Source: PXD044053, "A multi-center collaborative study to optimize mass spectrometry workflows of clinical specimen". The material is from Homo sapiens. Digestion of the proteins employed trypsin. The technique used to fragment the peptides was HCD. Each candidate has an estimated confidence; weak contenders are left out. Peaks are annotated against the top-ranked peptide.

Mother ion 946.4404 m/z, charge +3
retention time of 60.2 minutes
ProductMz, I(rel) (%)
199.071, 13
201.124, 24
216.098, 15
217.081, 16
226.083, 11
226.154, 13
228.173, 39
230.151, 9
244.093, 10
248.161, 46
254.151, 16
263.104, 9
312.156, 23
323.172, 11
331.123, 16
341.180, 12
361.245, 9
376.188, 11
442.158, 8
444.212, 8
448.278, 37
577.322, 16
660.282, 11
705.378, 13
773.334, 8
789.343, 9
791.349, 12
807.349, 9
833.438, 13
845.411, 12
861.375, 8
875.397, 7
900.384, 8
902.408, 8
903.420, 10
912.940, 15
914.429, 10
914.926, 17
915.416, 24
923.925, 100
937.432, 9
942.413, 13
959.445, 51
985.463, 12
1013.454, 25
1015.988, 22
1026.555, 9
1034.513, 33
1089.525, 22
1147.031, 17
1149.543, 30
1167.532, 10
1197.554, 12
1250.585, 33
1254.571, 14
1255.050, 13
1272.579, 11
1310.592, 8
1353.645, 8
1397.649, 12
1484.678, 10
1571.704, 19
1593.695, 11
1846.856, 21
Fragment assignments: no ion series assigned
Candidate: unidentified
Observed mass: 2836.299 Da